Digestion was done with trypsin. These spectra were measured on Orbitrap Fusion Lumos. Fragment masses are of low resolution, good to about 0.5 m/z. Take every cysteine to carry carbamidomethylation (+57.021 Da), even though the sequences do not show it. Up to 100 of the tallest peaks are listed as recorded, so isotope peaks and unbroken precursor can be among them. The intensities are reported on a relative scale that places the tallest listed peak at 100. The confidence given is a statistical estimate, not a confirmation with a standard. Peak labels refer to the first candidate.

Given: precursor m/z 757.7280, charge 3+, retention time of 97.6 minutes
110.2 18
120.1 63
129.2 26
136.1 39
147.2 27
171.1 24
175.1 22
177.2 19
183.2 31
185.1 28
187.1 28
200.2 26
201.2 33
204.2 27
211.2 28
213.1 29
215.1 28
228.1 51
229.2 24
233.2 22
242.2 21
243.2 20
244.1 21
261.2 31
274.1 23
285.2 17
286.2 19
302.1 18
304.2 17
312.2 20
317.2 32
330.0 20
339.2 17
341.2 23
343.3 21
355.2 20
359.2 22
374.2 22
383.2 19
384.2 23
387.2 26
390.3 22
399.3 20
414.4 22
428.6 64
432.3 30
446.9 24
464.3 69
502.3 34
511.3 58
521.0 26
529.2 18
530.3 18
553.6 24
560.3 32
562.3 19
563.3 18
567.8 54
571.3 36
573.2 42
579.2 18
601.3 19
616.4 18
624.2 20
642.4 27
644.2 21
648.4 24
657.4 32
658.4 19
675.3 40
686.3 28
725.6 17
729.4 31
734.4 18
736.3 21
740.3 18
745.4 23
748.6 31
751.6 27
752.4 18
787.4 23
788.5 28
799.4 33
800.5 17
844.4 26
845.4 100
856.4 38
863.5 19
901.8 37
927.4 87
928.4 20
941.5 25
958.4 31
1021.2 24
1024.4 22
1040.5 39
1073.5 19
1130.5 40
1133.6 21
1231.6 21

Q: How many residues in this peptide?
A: 23 amino acid residues.

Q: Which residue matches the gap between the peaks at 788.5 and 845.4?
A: The peaks are 56.9 apart, matching glycine (G) with residue mass 57.0.

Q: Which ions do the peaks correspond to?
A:
147.2	y1 +K
204.2	y2 +G
317.2	y3 +I
432.3	y4 +D
560.3	y6 +GA
675.3	y7 +D
788.5	y8 +L
845.4	y9 +G
958.4	y10 +I
1073.5	y11 +D
1130.5	y12 +G
1231.6	y13 +T
616.4	y13^2
201.2	b3^2 +M(ox)RP
573.2	b5 +GD
686.3	b6 +I
799.4	b7 +L
428.6	b8^2 +G
927.4	b9 +A
464.3	b9^2
1040.5	b10 +L
521.0	b10^2
571.3	b11^2 +T
657.4	b13^2 +GD
941.5	y10-NH3
562.3	b11-H2O^2
120.1	a1
856.4	b8 or b17^2
800.5	b7 iso1
928.4	b9 iso1

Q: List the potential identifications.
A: M(ox)RPGDILGALTGDIGLDGADIGK - very strong, 99%

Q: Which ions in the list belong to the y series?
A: y1, y2, y3, y4, y6, y7, y8, y9, y10, y11, y12 and y13.

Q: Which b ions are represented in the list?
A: b3, b5, b6, b7, b8, b9, b10, b11 and b13.